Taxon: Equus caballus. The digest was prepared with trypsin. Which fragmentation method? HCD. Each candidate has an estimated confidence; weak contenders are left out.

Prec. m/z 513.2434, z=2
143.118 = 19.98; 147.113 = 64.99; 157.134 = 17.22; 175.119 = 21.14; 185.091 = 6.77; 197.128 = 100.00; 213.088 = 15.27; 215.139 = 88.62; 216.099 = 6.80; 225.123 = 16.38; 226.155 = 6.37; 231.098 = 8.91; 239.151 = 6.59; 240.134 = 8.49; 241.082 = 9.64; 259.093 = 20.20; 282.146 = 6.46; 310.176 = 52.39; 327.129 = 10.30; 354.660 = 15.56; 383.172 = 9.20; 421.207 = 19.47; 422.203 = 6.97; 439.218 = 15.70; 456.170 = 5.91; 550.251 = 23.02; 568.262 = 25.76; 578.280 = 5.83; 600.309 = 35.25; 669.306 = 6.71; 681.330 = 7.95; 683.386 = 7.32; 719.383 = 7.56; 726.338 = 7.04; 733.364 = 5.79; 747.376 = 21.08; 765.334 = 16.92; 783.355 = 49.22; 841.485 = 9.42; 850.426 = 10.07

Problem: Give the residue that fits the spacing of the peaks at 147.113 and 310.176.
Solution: Subtraction gives 163.063, which matches the residue mass of tyrosine (Y) (163.063).

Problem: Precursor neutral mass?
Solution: 1024.472 Da [(m/z − 1.00728) × 2].

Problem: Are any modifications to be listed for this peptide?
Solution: Nope.

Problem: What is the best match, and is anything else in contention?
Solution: {"EIGGTEEYK": "99%"}

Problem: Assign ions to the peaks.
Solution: y1 = 147.113, y2 = 310.176, y3 = 439.218, y4 = 568.262, y5 = 669.306, y6 = 726.338, y7 = 783.355, y3-18 = 421.207, y4-18 = 550.251, y6-18^2 = 354.660, y7-18 = 765.334, y7-18^2 = 383.172, b2-18 = 225.123, b3-18 = 282.146, a2 = 215.139, int. TE-18 = 213.088, int. GGT = 216.099, int. TE = 231.098, int. EE-18 = 241.082, int. EE = 259.093